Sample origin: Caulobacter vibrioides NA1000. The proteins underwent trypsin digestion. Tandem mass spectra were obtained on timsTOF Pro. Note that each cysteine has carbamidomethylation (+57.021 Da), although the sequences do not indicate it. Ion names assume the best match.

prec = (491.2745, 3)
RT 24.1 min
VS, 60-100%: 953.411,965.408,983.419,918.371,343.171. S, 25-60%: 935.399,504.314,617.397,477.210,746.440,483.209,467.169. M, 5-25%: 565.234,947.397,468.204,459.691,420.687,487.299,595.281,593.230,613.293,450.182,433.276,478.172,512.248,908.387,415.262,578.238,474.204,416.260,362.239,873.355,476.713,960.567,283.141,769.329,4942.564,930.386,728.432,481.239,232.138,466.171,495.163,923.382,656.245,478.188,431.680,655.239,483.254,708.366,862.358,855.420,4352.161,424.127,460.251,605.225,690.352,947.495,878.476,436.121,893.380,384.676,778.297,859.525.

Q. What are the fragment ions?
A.
ion	m/z
b3	283.14
y3	362.24
y4-H2O	415.26
y4	433.28
y5	504.31
b6	512.25
b7-H2O	595.28
b7	613.29
y6	617.40
b8-H2O	708.37
y7-H2O	728.43
y7	746.44
b9	855.42
y8	859.53
y9	960.57

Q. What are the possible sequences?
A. NPATGATIEIAASKK (0.99)

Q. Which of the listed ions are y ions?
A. y3, y4, y5, y6, y7, y8 and y9.

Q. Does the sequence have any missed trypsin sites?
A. Missed cleavage count: 1; located after K14.